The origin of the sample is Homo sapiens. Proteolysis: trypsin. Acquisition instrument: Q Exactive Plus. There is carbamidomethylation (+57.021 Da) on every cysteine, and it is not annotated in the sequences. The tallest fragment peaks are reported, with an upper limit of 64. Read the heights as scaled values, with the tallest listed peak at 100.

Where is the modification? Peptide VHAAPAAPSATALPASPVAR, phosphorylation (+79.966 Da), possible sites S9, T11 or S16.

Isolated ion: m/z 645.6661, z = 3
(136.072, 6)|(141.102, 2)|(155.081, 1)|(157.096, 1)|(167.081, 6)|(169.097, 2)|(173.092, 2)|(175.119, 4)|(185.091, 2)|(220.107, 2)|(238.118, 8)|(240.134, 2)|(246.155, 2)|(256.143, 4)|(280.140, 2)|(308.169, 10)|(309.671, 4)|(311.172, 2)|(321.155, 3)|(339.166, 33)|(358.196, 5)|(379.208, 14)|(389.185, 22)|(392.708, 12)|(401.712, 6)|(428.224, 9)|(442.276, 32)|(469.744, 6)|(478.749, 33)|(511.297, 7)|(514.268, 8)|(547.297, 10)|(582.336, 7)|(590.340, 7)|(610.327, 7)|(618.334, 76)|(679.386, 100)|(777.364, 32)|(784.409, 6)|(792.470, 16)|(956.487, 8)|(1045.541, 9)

A modification at S16 accounts for y7^2+ at 389.185, y7 at 777.364 and b12 at 1045.541, whereas one at T11 does not. y7^2+ at 389.185, y7 at 777.364 and b12 at 1045.541 can be explained by S16 but not by S9. The peptide is VHAAPAAPSATALPAS(ph)PVAR; the site is S16.

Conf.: 0.99
What each peak is: y1 (175.119) | y2 (246.155) | y4 (442.276) | y7 (777.364) | y7^2+ (389.185) | b3 (308.169) | b4 (379.208) | b6 (547.297) | b7 (618.334) | b7^2+ (309.671) | b8^2+ (358.196) | b9^2+ (401.712) | b12 (1045.541) | y5-H3PO4 (511.297) | y6-H3PO4 (582.336) | y7-H3PO4 (679.386) | y8-H3PO4 (792.470) | b9-H2O (784.409) | b9-H2O^2+ (392.708) | b10-H2O^2+ (428.224) | b11-H2O (956.487) | b11-H2O^2+ (478.749) | b12-H2O^2+ (514.268) | a7 (590.340) | int(AP-CO) (141.102) | int(AT-H2O) (155.081) | int(PS-CO) (157.096) | int(PS-H2O) (167.081) | int(AP) (169.097) | int(AT) (173.092) | int(PS) (185.091) | int(AAP) (240.134) | int(HAA) (280.140) | int(AAPA) (311.172)